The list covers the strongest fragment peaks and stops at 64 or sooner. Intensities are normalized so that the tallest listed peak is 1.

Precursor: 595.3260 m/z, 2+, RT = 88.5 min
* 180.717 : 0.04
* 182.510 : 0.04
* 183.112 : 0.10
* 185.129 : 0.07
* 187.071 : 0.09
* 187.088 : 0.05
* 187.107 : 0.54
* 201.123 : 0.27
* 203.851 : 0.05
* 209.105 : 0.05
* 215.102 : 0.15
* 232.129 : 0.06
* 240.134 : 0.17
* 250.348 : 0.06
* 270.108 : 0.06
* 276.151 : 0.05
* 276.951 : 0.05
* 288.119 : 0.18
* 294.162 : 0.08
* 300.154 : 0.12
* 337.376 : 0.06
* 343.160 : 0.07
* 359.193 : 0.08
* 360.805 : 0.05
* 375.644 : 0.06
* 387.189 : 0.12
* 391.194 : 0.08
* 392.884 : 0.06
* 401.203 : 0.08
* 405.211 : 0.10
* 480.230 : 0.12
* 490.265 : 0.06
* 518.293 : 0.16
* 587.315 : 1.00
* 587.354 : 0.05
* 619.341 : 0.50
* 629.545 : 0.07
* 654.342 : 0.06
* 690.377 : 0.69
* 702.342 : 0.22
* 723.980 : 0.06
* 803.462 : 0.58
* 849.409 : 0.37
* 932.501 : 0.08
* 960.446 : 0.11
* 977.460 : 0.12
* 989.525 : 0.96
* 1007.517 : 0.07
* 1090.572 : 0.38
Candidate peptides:
1. VTGELATLTER (0.99)
PTMs: none
Elemental formula: C50H88N14O19
Calculated mass: 1188.6350 Da
Matched intensity: 56%
Source protein: DNA polymerase I (polA, Q8KBW5)
Species: Chlorobaculum tepidum
Order not fixed by the main ion series: T9-R11
Peak assignments:
m/z 405.211: y_3+
m/z 518.293: y_4+
m/z 619.341: y_5+
m/z 690.377: y_6+
m/z 803.462: y_7+
m/z 932.501: y_8+
m/z 989.525: y_9+
m/z 1090.572: y_10+
m/z 201.123: b_2+
m/z 387.189: b_4+
m/z 183.112: b_2-H2O+
m/z 240.134: b_3-H2O+
m/z 654.342: b_7-H2O+
m/z 359.193: a_4+
m/z 185.129: int. LA
m/z 187.071: int. GE
m/z 270.108: int. TGE-H2O
m/z 288.119: int. TGE
m/z 300.154: int. GEL
m/z 401.203: int. TGEL
Apparently also in the isolation window: DVQFDPVTDR (2+, m/z 596.29): b_2+ 215.102, b_3+ 343.160, y_3+ 391.194, y_4+ 490.265, y_5+ 587.315, y_6+ 702.342, y_7+ 849.409

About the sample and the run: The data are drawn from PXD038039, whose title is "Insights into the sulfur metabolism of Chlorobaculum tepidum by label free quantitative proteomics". organism=Chlorobaculum tepidum TLS. Experimental condition: material: whole cell lysate; time: 40 hours post incubation. Digestion was done with trypsin. The data were collected using HCD fragmentation.